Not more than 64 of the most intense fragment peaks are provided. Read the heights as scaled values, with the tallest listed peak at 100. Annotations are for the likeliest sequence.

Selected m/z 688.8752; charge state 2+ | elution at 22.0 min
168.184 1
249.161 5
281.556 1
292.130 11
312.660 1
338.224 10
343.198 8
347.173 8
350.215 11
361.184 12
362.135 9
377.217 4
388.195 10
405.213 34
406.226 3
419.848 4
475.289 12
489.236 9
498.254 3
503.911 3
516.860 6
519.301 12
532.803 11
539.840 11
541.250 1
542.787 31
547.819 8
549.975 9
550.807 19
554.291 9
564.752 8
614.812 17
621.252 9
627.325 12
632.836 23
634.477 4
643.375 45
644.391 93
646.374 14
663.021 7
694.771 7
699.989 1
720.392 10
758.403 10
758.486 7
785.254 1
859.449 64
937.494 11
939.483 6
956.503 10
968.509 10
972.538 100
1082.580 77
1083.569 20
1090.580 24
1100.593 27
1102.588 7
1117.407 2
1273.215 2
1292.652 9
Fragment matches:
475.29 → y4
643.38 → y6 +PA
758.40 → y7 +D
859.45 → y8 +T
972.54 → y9 +I
1100.59 → y10 +Q
550.81 → y10^2
405.21 → b3 +IYQ
1082.58 → y10-18
1083.57 → b10-18
542.79 → b10-17^2
249.16 → a2
377.22 → a3
292.13 → int. YQ
343.20 → int. QIT
Assignment: IYQITDPAKAEK (very high, 98%)
Modified residues: none
Molecular formula: C62H101N15O20
Calculated monoisotopic mass: 1375.7347 Da
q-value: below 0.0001
Protein: Protein involved in gliding motility SprE (SAMN05444388_101895, A0A1M5HKA0)
Species: Flavobacterium johnsoniae
Neutral mass: 1375.736 Da

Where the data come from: Biological source: Flavobacterium johnsoniae. Peptides were generated by digestion with trypsin. Data were collected on timsTOF Pro.